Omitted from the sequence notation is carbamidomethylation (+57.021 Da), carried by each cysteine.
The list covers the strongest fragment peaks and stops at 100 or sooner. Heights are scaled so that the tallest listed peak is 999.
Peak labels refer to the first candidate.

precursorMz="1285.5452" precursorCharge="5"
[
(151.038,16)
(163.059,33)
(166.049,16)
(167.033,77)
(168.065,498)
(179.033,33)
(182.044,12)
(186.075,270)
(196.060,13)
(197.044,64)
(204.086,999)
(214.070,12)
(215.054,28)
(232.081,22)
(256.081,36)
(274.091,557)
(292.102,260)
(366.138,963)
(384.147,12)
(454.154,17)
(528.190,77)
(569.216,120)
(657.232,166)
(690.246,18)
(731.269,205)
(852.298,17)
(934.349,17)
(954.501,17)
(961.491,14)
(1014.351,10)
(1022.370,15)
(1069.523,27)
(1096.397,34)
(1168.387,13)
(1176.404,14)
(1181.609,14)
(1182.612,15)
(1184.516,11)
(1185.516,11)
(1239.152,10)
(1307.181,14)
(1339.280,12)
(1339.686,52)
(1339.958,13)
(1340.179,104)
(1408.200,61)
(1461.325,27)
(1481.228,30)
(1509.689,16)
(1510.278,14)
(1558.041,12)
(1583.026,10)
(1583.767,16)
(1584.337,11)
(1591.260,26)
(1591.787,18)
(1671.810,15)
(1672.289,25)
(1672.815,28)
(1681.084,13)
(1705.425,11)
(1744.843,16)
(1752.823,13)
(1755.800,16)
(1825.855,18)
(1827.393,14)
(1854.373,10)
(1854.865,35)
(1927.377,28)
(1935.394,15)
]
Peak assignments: none
Candidate peptides: no reliable match
Neutral mass: 6422.690 Da

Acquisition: Enzyme used for proteolysis: trypsin. Fragment ions were generated by HCD.